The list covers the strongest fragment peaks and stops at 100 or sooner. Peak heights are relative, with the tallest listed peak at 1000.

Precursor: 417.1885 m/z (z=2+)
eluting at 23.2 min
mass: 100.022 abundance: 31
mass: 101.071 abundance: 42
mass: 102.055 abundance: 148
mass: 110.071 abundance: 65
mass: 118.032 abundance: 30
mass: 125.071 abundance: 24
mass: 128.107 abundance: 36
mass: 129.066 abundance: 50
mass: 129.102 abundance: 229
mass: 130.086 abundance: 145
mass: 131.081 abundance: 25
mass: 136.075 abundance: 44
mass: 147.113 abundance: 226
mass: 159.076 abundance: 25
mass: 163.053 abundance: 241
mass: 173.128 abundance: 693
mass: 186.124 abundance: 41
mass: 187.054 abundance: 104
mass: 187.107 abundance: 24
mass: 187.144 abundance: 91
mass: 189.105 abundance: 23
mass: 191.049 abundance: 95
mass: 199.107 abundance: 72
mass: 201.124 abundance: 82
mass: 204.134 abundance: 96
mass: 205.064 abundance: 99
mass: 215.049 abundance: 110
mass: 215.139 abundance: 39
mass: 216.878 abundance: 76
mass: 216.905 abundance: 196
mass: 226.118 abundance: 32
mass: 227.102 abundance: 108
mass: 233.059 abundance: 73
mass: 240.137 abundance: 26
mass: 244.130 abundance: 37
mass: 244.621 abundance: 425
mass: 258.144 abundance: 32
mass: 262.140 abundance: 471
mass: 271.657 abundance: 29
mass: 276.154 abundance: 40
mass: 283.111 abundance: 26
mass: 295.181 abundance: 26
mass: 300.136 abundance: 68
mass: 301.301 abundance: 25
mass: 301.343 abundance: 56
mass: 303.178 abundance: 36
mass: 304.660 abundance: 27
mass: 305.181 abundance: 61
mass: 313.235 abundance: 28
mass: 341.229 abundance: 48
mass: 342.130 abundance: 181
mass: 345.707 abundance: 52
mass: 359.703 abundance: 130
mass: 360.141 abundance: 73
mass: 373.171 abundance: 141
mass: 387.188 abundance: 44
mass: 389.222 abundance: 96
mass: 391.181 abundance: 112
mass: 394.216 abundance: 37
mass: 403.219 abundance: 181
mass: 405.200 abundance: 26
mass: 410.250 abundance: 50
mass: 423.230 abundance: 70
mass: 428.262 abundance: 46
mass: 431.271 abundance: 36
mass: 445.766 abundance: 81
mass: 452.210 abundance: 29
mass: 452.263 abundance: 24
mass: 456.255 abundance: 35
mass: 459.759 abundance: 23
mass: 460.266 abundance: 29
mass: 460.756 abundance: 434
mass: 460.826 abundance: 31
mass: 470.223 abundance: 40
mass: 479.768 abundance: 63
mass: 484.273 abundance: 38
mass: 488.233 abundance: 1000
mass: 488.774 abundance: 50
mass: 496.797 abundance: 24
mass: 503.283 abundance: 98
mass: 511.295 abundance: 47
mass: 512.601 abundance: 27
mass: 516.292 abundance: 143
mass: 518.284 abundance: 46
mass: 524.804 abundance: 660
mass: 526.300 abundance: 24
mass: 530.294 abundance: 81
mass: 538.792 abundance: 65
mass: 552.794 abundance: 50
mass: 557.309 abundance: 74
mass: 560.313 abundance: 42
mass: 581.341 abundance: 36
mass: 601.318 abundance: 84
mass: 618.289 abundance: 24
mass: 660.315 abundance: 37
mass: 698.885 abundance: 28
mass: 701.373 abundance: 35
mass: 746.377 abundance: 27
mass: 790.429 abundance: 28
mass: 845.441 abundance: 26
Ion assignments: 488.233 (y4), 262.140 (y2), 244.621 (y4++), 129.102 (y1-H2O), 147.113 (y1), 342.130 (int(PED)), 102.055 (a1), 130.086 (y1-NH3), 373.171 (y3-H2O), 391.181 (y3), 215.049 (b2-H2O), 205.064 (a2), 601.318 (y5), 233.059 (b2), 470.223 (y4-H2O), 244.130 (y2-H2O)
What it could be:
#1 ECLPEDK, probability 0.99
Monoisotopic mass: 832.3637 Da; Error: -1.5 ppm; Backbone bonds with an ion: 5 of 6; Observed mass: 832.362 Da; Specificity: one end was not made by the enzyme

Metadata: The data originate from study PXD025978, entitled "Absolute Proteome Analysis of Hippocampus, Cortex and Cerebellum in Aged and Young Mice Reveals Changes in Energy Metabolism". The biological material was derived from Mus musculus. Experimental condition: strain: C57BL/10J; extract: SDS lysate, MED FASP LysC and trypsin digest. The peptides result from digestion with trypsin. Fragmentation was carried out by HCD, with Q Exactive HF as the instrument.